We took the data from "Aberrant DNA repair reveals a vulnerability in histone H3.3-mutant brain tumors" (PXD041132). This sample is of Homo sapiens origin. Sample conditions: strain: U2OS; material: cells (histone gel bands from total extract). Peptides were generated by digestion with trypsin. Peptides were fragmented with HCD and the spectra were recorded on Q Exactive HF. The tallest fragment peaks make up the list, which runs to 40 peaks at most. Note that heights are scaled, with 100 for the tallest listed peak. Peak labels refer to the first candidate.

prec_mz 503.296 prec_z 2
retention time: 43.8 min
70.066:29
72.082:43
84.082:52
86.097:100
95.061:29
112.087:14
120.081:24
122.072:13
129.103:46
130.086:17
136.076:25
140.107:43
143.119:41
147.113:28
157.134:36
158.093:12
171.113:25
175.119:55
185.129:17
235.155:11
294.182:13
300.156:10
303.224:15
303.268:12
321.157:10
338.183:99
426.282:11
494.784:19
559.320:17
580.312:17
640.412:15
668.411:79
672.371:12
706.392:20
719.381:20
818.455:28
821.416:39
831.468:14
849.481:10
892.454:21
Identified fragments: 72.082 immonium V, 86.097 immonium L/I, 112.087 immonium R-NH3, 136.076 immonium Y, 143.119 a(2)+, 158.093 y(1)-NH3+, 171.113 b(2)+, 175.119 y(1)+, 321.157 y(2)-NH3+, 338.183 y(2)+, 426.282 b(4)+, 494.784 parent-NH3++, 580.312 y(4)+, 640.412 a(6)+, 668.411 b(6)+, 719.381 y(5)-NH3+, 818.455 y(6)-NH3+, 831.468 b(7)+
Assignment: GLVRLEYR
Estimated confidence: 95%
Mods: none
Molecular formula: C45H76N14O12
Calculated monoisotopic mass: 1004.5767 Da
Matched intensity: 55%
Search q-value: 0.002
From protein: DNA repair nuclease/redox regulator APEX1 (APEX1, P27695)
Location: 178-185
Measured neutral mass: 1004.577 Da
Order not fixed by the main ion series: G1-L2, V3-R4, L5-E6